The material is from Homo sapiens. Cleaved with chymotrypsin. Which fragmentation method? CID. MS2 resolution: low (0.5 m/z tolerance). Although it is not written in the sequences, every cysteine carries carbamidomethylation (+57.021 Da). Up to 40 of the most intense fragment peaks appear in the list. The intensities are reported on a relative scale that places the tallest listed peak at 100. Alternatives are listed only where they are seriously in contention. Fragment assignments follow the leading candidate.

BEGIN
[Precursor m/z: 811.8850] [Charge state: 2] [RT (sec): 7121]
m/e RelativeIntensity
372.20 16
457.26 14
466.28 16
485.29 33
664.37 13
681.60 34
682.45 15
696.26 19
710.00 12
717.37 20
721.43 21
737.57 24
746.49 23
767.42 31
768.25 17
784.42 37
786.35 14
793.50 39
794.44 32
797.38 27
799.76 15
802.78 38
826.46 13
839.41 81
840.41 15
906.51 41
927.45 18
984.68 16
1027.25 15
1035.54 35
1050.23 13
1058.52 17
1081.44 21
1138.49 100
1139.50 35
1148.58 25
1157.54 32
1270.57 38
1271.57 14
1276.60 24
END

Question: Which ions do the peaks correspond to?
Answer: y4 466.28, y6 696.26, y7 797.38, y10 1138.49, b3 372.20, b4 485.29, b7 826.46, b8 927.45, b9 1058.52, b10 1157.54, b11 1270.57, a4 457.26, precursor-H2O^2 802.78, y10 M+1 1139.50, b11 M+1 1271.57

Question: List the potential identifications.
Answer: IEEIPDETMVIGNY
Confidence: confident, 99%
Other possibilities: -